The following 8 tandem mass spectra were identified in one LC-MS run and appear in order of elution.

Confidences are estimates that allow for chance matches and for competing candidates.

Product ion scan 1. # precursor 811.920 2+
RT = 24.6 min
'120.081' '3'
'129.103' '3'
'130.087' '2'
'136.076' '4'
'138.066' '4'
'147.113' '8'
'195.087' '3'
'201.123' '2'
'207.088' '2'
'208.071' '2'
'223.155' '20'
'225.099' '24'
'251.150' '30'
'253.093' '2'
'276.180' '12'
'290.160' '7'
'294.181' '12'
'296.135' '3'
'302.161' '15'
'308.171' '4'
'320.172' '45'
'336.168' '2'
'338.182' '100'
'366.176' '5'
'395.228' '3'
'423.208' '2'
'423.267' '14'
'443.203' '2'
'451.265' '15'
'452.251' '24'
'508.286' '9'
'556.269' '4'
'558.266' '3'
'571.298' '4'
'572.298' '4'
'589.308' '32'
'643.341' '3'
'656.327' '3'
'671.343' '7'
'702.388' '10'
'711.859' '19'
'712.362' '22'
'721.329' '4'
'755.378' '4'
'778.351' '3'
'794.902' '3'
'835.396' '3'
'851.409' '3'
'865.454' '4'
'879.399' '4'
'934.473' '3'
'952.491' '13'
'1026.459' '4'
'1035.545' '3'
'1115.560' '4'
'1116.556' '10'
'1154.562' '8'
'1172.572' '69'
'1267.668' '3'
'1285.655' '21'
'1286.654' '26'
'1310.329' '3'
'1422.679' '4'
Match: ISHLGYSYIHGTFK - 99%
Marked peaks: {"120.081": "F immonium", "129.103": "y1-H2O", "130.087": "y1-NH3", "136.076": "Y immonium", "147.113": "y1", "195.087": "HG internal", "201.123": "b2", "207.088": "SH-H2O internal", "223.155": "HL-CO internal", "225.099": "SH internal", "251.150": "HL internal", "294.181": "y2", "296.135": "HGT internal", "308.171": "HLG internal", "320.172": "b3-H2O", "338.182": "b3", "395.228": "y3", "423.267": "a4", "443.203": "HGTF internal", "451.265": "b4", "452.251": "y4", "508.286": "b5", "571.298": "y5-H2O", "589.308": "y5", "643.341": "y11²⁺", "656.327": "b12-H2O²⁺", "671.343": "b6", "702.388": "y6", "711.859": "y12²⁺", "712.362": "y12²⁺ iso1", "755.378": "y13²⁺", "865.454": "y7", "934.473": "y8-H2O", "952.491": "y8", "1115.560": "y9", "1154.562": "y10-H2O", "1172.572": "y10", "1285.655": "y11", "1286.654": "y11 iso1"}

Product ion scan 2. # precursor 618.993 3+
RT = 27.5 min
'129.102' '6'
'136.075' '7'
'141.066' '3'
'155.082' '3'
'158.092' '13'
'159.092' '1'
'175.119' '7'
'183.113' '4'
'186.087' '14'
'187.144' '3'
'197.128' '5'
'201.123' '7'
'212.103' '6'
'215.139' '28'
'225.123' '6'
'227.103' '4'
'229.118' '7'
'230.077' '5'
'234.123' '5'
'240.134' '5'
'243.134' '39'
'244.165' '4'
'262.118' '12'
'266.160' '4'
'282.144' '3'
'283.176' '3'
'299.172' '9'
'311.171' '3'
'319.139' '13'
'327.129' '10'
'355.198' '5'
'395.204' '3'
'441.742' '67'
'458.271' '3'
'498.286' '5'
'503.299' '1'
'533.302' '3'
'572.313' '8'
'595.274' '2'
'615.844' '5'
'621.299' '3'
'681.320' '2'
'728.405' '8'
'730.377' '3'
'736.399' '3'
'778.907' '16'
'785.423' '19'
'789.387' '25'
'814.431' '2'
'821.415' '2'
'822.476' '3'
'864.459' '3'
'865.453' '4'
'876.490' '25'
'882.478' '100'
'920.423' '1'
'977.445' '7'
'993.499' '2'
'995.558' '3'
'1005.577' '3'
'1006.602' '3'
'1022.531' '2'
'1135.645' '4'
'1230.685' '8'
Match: NAIPNDPEKPFVTSGIR - 90%
Marked peaks: {"158.092": "a2", "175.119": "y1", "186.087": "b2", "282.144": "b3-NH3", "299.172": "b3", "533.302": "y5", "615.844": "y11²⁺", "730.377": "y13²⁺", "778.907": "y14²⁺", "876.490": "y8", "1230.685": "y11"}
Another precursor seems to contribute: ELIPGGVNSPVR/2 at m/z 619.35, with b2 243.134, y4 458.271, y5 572.313, y7 728.405, y8 785.423, y9 882.478, y10 995.558

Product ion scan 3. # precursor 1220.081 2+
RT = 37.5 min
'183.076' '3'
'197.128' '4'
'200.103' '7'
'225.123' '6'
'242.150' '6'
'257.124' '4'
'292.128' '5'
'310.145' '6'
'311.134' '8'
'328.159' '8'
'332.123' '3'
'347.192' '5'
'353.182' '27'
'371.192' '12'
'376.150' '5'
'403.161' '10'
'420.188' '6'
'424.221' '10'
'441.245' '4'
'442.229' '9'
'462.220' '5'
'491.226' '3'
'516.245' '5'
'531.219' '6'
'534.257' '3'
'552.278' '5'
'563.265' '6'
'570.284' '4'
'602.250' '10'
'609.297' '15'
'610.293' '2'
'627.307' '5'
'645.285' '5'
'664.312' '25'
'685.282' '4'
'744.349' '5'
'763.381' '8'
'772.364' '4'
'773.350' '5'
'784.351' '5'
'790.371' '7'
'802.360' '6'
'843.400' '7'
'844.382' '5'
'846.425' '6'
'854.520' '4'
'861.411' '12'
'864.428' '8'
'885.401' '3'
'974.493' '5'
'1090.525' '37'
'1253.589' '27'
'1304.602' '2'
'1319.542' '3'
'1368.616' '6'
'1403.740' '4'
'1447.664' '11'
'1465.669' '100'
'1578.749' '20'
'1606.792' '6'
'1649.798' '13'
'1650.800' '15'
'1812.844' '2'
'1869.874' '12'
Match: ELQAQGYALPDYPETVTTDAEK - 99%
Marked peaks: {"200.103": "QA internal", "225.123": "b2-H2O", "242.150": "LQ internal", "257.124": "AQG internal", "292.128": "GYA internal", "328.159": "QAQ internal", "347.192": "y3", "353.182": "b3-H2O", "371.192": "b3", "376.150": "PDY internal", "420.188": "AQGY internal", "424.221": "b4-H2O", "441.245": "LQAQ internal", "442.229": "b4", "462.220": "y4", "552.278": "b5-H2O", "563.265": "y5", "570.284": "b5", "609.297": "b6-H2O", "627.307": "b6", "664.312": "y6", "763.381": "y7", "772.364": "b7-H2O", "773.350": "b7-NH3", "790.371": "b7", "843.400": "b8-H2O", "844.382": "b8-NH3", "846.425": "y8-H2O", "861.411": "b8", "864.428": "y8", "974.493": "b9", "1090.525": "y10", "1253.589": "y11", "1368.616": "y12", "1447.664": "y13-H2O", "1465.669": "y13", "1578.749": "y14", "1649.798": "y15", "1650.800": "y15 iso1", "1812.844": "y16", "1869.874": "y17"}

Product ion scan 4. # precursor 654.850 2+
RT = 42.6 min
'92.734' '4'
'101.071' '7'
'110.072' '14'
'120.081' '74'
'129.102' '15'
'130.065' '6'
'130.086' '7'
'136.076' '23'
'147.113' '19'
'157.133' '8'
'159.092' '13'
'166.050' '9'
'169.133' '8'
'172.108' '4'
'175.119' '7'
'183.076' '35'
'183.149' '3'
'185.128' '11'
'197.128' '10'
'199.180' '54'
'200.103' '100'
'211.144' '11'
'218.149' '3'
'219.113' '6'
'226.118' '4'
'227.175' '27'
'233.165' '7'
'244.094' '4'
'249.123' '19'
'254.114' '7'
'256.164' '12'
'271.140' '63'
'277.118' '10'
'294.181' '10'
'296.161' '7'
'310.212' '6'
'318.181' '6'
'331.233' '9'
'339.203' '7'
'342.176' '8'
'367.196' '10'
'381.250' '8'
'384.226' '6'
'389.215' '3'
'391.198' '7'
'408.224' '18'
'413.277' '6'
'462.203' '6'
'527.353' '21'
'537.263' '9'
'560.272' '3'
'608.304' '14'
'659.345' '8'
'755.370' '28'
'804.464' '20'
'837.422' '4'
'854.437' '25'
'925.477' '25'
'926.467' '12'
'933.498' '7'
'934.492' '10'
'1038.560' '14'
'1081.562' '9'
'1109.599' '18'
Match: AQALAVFAENFK - 99%
Marked peaks: {"101.071": "Q immonium", "120.081": "F immonium", "129.102": "y1-H2O", "130.086": "y1-NH3", "147.113": "y1", "157.133": "AL-CO internal", "172.108": "a2", "183.076": "b2-NH3", "185.128": "AL internal", "200.103": "b2", "219.113": "FA internal", "244.094": "EN internal", "254.114": "b3-NH3", "256.164": "ALA internal", "271.140": "b3", "294.181": "y2", "318.181": "AVF internal", "367.196": "b4-NH3", "384.226": "b4", "389.215": "AVFA internal", "391.198": "y3-NH3", "408.224": "y3", "537.263": "y4", "608.304": "y5", "755.370": "y6", "854.437": "y7", "925.477": "y8", "1038.560": "y9", "1109.599": "y10"}
Another precursor seems to contribute: LLFEGGYPVLAK/2 at m/z 653.87, with y2 218.149, b2 227.175, y3 331.233, y5 527.353, y8 804.464, y9 933.498

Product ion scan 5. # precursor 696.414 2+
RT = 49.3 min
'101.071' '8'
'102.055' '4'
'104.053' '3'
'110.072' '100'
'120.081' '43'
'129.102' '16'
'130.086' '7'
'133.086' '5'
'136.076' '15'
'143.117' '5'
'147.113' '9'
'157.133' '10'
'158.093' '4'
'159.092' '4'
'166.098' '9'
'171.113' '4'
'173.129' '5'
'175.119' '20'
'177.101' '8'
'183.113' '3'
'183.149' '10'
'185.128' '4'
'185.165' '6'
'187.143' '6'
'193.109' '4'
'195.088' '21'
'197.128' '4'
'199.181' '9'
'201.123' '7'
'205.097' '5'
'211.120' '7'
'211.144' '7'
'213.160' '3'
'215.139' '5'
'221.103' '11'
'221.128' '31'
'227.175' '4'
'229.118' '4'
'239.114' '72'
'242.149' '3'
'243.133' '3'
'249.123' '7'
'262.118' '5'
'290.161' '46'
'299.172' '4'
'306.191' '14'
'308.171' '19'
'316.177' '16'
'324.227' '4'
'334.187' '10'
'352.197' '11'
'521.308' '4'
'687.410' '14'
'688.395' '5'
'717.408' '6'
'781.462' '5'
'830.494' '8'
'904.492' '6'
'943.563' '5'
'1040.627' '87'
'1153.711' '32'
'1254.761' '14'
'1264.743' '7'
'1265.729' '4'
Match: HTLPILANILMR - 99%
Marked peaks: {"104.053": "M immonium", "110.072": "H immonium", "157.133": "LA-CO internal", "158.093": "y1-NH3", "175.119": "y1", "183.149": "LP-CO internal", "185.128": "LA internal", "187.143": "TL-CO internal", "197.128": "TL-H2O internal", "199.181": "IL-CO internal", "211.120": "a2", "211.144": "LP internal", "215.139": "TL internal", "221.103": "b2-H2O", "227.175": "IL internal", "239.114": "b2", "299.172": "LAN internal", "324.227": "LPI internal", "334.187": "b3-H2O", "352.197": "b3", "687.410": "p-H2O²⁺", "717.408": "y6", "830.494": "y7", "1040.627": "y9", "1153.711": "y10", "1254.761": "y11"}

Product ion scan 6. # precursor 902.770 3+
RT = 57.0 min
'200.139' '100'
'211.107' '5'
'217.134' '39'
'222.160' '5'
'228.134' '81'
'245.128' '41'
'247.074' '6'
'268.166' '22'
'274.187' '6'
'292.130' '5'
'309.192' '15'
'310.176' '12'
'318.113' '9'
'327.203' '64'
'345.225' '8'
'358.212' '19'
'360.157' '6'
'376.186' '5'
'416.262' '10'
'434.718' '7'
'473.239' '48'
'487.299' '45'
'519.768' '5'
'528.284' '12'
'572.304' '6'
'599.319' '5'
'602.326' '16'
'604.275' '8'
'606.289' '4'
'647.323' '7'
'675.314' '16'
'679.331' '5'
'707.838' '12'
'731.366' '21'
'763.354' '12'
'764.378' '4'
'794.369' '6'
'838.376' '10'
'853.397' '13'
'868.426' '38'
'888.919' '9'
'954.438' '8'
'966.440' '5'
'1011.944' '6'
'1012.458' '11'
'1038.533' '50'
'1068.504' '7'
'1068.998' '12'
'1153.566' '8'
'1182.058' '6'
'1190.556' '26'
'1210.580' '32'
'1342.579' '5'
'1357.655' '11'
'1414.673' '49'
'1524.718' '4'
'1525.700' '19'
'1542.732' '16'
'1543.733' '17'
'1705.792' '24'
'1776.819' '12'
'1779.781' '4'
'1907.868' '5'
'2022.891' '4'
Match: NLVPFLDMAYQGFGDGIHEDAAAVR - 99%
Marked peaks: {"200.139": "a2", "211.107": "b2-NH3", "217.134": "PF-CO internal", "228.134": "b2", "245.128": "PF internal", "247.074": "DM internal", "274.187": "y2", "292.130": "YQ internal", "309.192": "b3-H2O", "310.176": "b3-NH3", "318.113": "DMA internal", "327.203": "b3", "345.225": "y3", "358.212": "PFL internal", "360.157": "LDM internal", "376.186": "FLD internal", "416.262": "y4", "434.718": "y8²⁺", "473.239": "PFLD internal", "487.299": "y5", "519.768": "y10²⁺", "602.326": "y6", "675.314": "PFLDMA internal", "679.331": "y13²⁺", "707.838": "y14²⁺", "731.366": "y7", "763.354": "y15-NH3²⁺", "853.397": "y16²⁺", "868.426": "y8", "888.919": "y17²⁺", "954.438": "y18²⁺", "1011.944": "y19²⁺", "1038.533": "y10", "1068.504": "y20²⁺", "1068.998": "y20²⁺ iso1", "1153.566": "y11", "1190.556": "y22²⁺", "1210.580": "y12", "1357.655": "y13", "1414.673": "y14", "1524.718": "y15-H2O", "1525.700": "y15-NH3", "1542.732": "y15", "1543.733": "y15 iso1", "1705.792": "y16", "1776.819": "y17", "1907.868": "y18", "2022.891": "y19"}

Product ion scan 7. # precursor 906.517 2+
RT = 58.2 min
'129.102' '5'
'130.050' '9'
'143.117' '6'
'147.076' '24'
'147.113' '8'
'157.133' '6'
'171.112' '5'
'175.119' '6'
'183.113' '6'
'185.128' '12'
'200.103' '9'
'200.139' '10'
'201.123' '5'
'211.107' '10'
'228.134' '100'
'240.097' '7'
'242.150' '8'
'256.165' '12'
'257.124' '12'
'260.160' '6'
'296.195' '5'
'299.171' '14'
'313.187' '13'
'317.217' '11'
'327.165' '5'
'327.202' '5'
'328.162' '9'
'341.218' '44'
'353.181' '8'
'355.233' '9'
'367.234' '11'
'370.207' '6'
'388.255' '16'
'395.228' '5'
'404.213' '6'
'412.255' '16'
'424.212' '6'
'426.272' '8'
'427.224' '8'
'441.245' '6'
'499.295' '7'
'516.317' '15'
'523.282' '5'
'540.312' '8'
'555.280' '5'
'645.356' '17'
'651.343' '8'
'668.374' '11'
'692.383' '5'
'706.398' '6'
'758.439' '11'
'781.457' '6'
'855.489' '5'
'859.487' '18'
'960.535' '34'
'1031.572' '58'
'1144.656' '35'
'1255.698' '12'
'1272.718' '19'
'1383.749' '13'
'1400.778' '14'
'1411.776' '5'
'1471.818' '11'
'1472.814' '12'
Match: INLAQQLATTLEQAGIK - 99%
Marked peaks: {"129.102": "y1-H2O", "143.117": "GI-CO internal", "147.113": "y1", "157.133": "LA-CO internal", "171.112": "GI internal", "185.128": "LA internal", "200.103": "AQ internal", "200.139": "a2", "211.107": "b2-NH3", "228.134": "b2", "242.150": "QL internal", "257.124": "QQ internal", "299.171": "NLA internal", "313.187": "LAQ internal", "317.217": "y3", "328.162": "AQQ internal", "341.218": "b3", "370.207": "QQL internal", "388.255": "y4", "395.228": "b4-NH3", "412.255": "b4", "441.245": "LAQQ internal", "516.317": "y5", "523.282": "b5-NH3", "540.312": "b5", "645.356": "y6", "651.343": "b6-NH3", "668.374": "b6", "692.383": "y13-NH3²⁺", "758.439": "y7", "781.457": "b7", "859.487": "y8", "960.535": "y9", "1031.572": "y10", "1144.656": "y11", "1255.698": "y12-NH3", "1272.718": "y12", "1383.749": "y13-NH3", "1400.778": "y13", "1471.818": "y14", "1472.814": "y14 iso1"}

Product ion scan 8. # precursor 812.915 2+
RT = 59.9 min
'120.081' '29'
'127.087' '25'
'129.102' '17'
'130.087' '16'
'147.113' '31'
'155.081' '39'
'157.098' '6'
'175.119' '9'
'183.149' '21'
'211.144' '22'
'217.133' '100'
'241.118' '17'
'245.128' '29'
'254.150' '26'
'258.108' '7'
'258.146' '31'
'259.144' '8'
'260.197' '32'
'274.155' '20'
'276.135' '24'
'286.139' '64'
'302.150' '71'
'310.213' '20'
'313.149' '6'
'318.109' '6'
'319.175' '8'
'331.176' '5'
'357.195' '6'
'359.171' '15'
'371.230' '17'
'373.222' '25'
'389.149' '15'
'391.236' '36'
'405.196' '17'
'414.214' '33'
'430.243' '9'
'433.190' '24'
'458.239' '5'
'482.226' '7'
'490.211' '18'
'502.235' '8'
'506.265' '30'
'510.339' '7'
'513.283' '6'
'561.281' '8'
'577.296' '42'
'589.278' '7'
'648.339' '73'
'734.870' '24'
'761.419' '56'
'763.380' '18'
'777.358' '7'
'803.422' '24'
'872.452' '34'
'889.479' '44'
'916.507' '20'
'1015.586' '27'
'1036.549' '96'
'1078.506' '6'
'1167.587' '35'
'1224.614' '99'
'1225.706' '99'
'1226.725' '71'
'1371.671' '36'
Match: VGPFGMFQIAADMLK - 99%
Marked peaks: {"120.081": "F immonium", "127.087": "GP-CO internal", "129.102": "a2", "130.087": "y1-NH3", "147.113": "y1", "155.081": "GP internal", "157.098": "b2", "217.133": "PF-CO internal", "245.128": "PF internal", "254.150": "b3", "258.108": "AAD internal", "260.197": "y2", "276.135": "FQ internal", "302.150": "GPF internal", "318.109": "ADM internal", "359.171": "GPFG internal", "389.149": "AADM internal", "391.236": "y3", "430.243": "a5", "433.190": "PFGM internal", "458.239": "b5", "506.265": "y4", "577.296": "y5", "589.278": "b6", "648.339": "y6", "734.870": "y13²⁺", "761.419": "y7", "763.380": "y14²⁺", "872.452": "y8-NH3", "889.479": "y8", "1036.549": "y9", "1167.587": "y10", "1224.614": "y11", "1371.671": "y12"}

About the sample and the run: The protein sample was treated with trypsin for digestion. Instrument: Q Exactive.